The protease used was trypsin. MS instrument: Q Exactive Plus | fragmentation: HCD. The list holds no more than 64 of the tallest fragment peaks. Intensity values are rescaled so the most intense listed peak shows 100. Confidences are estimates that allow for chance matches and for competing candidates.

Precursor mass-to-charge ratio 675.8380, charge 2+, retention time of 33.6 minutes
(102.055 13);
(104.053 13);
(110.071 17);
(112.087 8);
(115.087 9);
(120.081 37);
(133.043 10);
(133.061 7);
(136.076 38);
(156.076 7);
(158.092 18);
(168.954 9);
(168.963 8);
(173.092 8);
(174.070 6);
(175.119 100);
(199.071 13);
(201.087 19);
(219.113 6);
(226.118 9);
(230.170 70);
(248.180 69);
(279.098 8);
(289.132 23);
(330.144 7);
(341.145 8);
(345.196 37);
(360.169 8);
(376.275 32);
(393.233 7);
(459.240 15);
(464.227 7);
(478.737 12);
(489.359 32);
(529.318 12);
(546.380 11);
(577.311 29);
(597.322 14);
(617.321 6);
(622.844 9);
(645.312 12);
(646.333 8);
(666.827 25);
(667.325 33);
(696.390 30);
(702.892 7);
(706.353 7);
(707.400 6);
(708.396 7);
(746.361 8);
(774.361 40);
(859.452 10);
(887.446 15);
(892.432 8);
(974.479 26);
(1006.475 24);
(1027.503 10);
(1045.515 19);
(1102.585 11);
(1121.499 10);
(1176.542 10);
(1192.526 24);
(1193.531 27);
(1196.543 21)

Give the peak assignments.
y1 175.119; y4 464.227; y5 577.311; y6 706.353; y7 892.432; y8 1006.475; b1 345.196; b2 459.240; b3 645.312; b4 774.361; b5 887.446; b6 974.479; b7 1045.515; b8 1176.542; y1-NH3 158.092; y2-NH3 289.132; y3-NH3 360.169; b7-H2O 1027.503; a3 617.321; a4 746.361; a5 859.452; precursor-H2O++ 666.827; precursor-NH3++ 667.325; Imm-E 102.055; Imm-M 104.053; Imm-R-NH3 112.087; intact tag 230.170

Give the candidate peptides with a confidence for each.
(tmt)-DNWELSAMR (confidence 99%)